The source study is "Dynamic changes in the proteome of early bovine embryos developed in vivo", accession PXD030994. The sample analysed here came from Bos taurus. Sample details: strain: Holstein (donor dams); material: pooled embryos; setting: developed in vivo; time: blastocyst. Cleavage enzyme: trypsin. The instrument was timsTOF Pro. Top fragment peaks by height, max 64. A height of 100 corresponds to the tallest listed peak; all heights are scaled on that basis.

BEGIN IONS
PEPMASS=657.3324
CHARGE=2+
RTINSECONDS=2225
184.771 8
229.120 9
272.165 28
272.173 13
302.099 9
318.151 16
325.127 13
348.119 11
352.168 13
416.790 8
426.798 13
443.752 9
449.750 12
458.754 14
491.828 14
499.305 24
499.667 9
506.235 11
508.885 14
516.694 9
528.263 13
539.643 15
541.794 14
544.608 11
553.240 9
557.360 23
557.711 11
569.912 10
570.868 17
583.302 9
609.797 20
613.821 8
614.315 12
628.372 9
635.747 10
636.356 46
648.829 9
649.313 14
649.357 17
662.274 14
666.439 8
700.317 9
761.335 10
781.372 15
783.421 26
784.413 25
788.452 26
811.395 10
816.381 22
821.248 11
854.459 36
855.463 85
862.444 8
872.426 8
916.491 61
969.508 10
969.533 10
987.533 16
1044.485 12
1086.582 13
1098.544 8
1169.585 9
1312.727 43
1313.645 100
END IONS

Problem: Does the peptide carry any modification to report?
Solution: No modification to report.

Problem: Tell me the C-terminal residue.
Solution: Arginine (R)

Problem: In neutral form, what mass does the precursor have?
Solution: First m/z − 1.00728, then × 2: 1312.650 Da.

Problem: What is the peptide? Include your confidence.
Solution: SGSDIAFHLNPR
Confidence: 99%

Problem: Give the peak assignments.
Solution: 636.36 = y5, 854.46 = y7, 783.42 = y6, 499.31 = y4, 541.79 = y9++, 272.17 = y2, 648.83 = p-NH3++, 1169.59 = y10, 613.82 = y11++